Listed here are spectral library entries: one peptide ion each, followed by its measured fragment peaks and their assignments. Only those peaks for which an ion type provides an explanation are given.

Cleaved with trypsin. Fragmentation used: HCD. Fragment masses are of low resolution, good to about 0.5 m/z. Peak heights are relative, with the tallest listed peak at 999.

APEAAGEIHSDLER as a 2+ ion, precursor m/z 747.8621
169.2 322 b2
369.3 661 b4
417.3 346 y3
440.2 227 b5
619.3 999 y5
756.6 419 y6
869.5 667 y7
1055.8 934 y9
1126.7 505 y10
1197.8 372 y11
Estimated probability: 0.99

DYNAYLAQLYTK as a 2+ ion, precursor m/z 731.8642
136.1 667 imm(Y)
147.1 162 y1
251.2 999 a2
279.2 417 b2
393.1 226 b3
411.2 678 y3
446.3 192 b4-H2O
464.3 602 b4
465.1 168 b4 M+1
652.4 228 y5
723.6 426 y6
740.4 194 b6
836.7 718 y7
999.7 556 y8
1184.9 176 y10
Estimated probability: 0.99

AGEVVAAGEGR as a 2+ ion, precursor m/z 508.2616
129.2 374 b2
175.2 114 y1
232.4 149 y2
258.2 450 b3
329.2 170 a4
357.3 295 b4
418.3 251 y4
456.4 140 b5
489.4 432 y5
499.5 241 p-H2O^2
527.3 129 b6
560.4 848 y6
561.3 108 y6 M+1
659.5 999 y7
660.7 174 y7 M+1
758.7 375 y8
Estimated probability: 0.99